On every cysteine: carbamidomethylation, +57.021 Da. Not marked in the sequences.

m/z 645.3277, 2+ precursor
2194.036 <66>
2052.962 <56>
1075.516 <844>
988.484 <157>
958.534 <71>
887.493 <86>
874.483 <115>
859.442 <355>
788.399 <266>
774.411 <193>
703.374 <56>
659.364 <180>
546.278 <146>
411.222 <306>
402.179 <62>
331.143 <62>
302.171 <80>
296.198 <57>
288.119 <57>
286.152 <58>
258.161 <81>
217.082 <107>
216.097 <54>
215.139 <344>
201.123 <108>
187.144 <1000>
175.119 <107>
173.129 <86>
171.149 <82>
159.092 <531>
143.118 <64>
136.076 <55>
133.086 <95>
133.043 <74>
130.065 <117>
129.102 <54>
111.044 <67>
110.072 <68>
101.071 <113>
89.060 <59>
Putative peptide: TLSEAEINWAR, probability 99%
Calculated monoisotopic mass: 1288.6412 Da | Precursor mass error: -0.2 ppm | Order not fixed by the main ion series: T1-L2, N8-A10
Peak labels:
2194.036 <66> [n/a]
2052.962 <56> [n/a]
1075.516 <844> [y9]
988.484 <157> [y8]
958.534 <71> [n/a]
887.493 <86> [n/a]
874.483 <115> [n/a]
859.442 <355> [y7]
788.399 <266> [y6]
774.411 <193> [n/a]
703.374 <56> [n/a]
659.364 <180> [y5]
546.278 <146> [y4]
411.222 <306> [n/a]
402.179 <62> [n/a]
331.143 <62> [n/a]
302.171 <80> [b3]
296.198 <57> [n/a]
288.119 <57> [internal-SEA]
286.152 <58> [n/a]
258.161 <81> [n/a]
217.082 <107> [internal-SE]
216.097 <54> [n/a]
215.139 <344> [b2]
201.123 <108> [internal-LS]
187.144 <1000> [a2]
175.119 <107> [y1]
173.129 <86> [internal-LS-CO]
171.149 <82> [n/a]
159.092 <531> [immonium W]
143.118 <64> [n/a]
136.076 <55> [n/a]
133.086 <95> [n/a]
133.043 <74> [n/a]
130.065 <117> [n/a]
129.102 <54> [n/a]
111.044 <67> [n/a]
110.072 <68> [n/a]
101.071 <113> [n/a]
89.060 <59> [n/a]

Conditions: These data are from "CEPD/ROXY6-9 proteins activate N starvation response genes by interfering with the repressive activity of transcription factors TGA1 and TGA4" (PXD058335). Origin (species): Arabidopsis thaliana. Proximity labeling (TurboID) was used to identify proteins near the glutaredoxin-like protein ROXY9/CEPD in Arabidopsis roots, to understand how CEPDs activate nitrogen starvation response genes through TGA1/TGA4 transcription factors. Roots from UBQ10:HA2-TurboID-ROXY9 lines (cepd quadruple mutant background) and a UBQ10:HA2-TurboID control line, grown under full-nutrition or full-to-low nitrogen transfer regimes, were biotin-labeled in 4 independent experiments. The sample: strain: Col-0; material: root; treatment: biotin 150 µM, 1 h; extract: streptavidin pull-down of biotinylated proteins. Proteins were cut into peptides with trypsin. The measurements were made on Q Exactive HF. Fragment m/z values are singly charged equivalents where a charge could be assigned, and as recorded otherwise.